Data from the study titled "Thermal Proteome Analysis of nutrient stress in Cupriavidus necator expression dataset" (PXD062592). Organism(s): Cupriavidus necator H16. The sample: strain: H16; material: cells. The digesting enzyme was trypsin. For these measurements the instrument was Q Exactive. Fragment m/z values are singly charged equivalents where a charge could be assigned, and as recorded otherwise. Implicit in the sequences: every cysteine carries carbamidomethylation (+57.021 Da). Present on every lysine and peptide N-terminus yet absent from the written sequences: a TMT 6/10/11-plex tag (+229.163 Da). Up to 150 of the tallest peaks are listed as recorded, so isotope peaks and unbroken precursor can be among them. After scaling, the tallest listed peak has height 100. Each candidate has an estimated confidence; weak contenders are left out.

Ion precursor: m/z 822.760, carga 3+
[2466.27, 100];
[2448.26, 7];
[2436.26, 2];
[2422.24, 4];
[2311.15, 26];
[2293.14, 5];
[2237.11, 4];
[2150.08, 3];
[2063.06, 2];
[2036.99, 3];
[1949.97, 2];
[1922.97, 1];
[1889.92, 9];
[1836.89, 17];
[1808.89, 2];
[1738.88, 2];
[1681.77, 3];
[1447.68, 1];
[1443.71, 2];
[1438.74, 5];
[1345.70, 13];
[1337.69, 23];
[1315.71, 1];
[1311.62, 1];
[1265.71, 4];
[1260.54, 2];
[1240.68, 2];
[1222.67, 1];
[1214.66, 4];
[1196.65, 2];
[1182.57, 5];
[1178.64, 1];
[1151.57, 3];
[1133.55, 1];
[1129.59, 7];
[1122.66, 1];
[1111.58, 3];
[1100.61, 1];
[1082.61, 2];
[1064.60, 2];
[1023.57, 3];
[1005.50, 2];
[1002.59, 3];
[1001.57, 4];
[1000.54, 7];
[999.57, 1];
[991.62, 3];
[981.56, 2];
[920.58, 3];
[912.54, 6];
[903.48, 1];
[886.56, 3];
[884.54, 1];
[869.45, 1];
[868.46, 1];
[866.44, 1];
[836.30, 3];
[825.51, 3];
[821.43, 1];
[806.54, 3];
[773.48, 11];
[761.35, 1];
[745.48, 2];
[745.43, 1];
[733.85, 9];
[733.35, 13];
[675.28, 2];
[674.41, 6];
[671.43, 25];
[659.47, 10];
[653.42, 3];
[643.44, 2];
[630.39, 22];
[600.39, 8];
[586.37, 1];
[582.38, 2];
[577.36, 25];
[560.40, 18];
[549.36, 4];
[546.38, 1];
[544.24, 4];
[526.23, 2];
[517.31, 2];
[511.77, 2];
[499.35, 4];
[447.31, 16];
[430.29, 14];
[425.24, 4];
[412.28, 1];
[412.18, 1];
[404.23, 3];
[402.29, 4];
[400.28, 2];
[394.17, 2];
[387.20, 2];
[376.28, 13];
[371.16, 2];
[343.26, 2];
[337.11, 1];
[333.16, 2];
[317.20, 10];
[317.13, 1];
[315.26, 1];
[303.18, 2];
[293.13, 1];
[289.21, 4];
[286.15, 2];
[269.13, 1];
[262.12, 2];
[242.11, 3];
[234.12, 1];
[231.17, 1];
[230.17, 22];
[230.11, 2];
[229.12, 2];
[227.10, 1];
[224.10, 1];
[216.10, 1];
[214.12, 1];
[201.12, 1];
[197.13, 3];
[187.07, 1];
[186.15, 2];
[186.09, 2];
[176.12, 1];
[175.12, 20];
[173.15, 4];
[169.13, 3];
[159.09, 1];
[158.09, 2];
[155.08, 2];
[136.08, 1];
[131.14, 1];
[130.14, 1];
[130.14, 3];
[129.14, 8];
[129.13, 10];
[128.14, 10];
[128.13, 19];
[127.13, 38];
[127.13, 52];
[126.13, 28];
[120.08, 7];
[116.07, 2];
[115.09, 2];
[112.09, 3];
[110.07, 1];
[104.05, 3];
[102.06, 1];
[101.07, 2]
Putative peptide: SLFPVIDAAGDEPSADLLTQR + a sodium ion in place of a proton (+21.982 Da) (site open), 45% or SIFPVIDAAGDEPSADLLTQR and a sodium ion in place of a proton (+21.982 Da), position not fixed by the fragments, 45%
Matched peaks for the leading candidate:
  101.07 immonium Q
  102.06 immonium E
  112.09 immonium R-NH3
  120.08 immonium F
  126.13 reporter ion
  127.13 reporter ion
  127.13 reporter ion
  128.13 reporter ion
  128.14 reporter ion
  129.13 reporter ion
  129.14 reporter ion
  130.14 reporter ion
  130.14 reporter ion
  131.14 reporter ion
  158.09 y_1-NH3+
  175.12 y_1+
  176.12 y_1+ 13C
  230.17 whole tag
  231.17 whole tag 13C
  286.15 y_2-NH3+
  289.21 a_1+
  303.18 y_2+
  317.20 b_1+
  337.11 internal-D[+21.9819]AAG
  371.16 internal-PSAD
  387.20 y_3-NH3+
  402.29 a_2+
  404.23 y_3+
  412.28 b_2-H2O+
  430.29 b_2+
  517.31 y_4+
  549.36 a_3+
  577.36 b_3+
  630.39 y_5+
  674.41 b_4+
  745.43 y_6+
  745.48 a_5+
  773.48 b_5+
  886.56 b_6+
  903.48 y_8+
  1000.54 y_9+
  1023.57 b_7+
  1111.58 y_10-H2O+
  1129.59 y_10+
  1222.67 b_10+
  1337.69 b_11+
  1443.71 y_14+
  1808.89 a_16+
  1836.89 b_16+
  1889.92 y_18+
  1949.97 b_17+
  2036.99 y_19+
  2063.06 b_18+
  2150.08 y_20+
  2466.27 precursor+